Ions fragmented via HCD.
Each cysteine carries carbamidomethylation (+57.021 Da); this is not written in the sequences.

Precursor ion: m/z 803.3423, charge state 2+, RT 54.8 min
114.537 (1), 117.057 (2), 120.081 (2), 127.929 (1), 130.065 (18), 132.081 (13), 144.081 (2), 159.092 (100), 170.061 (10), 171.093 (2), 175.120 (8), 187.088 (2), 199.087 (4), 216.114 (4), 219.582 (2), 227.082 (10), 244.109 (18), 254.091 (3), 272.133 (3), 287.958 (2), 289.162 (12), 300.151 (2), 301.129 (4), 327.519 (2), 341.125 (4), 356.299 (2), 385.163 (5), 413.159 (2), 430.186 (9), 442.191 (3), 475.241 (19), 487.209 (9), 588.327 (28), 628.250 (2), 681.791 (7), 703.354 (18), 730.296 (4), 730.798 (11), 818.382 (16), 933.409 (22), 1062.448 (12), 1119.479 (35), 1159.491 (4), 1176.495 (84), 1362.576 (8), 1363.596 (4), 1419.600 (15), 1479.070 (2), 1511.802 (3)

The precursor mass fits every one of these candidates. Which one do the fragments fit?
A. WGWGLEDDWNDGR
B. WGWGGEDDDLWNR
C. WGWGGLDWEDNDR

Final answer: B, WGWGGEDDDLWNR.

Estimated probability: 99%
Peaks accounted for: Imm-W at 159.092, y1 at 175.120, a2 at 216.114, b2 at 244.109, y2-NH3 at 272.133, y2 at 289.162, internal WN at 301.129, b3 at 430.186, y3 at 475.241, b4 at 487.209, y4 at 588.327, y11^2 at 681.791, y5 at 703.354, y6 at 818.382, y7 at 933.409, y8 at 1062.448, y9 at 1119.479, y10 at 1176.495, y11 at 1362.576, y12 at 1419.600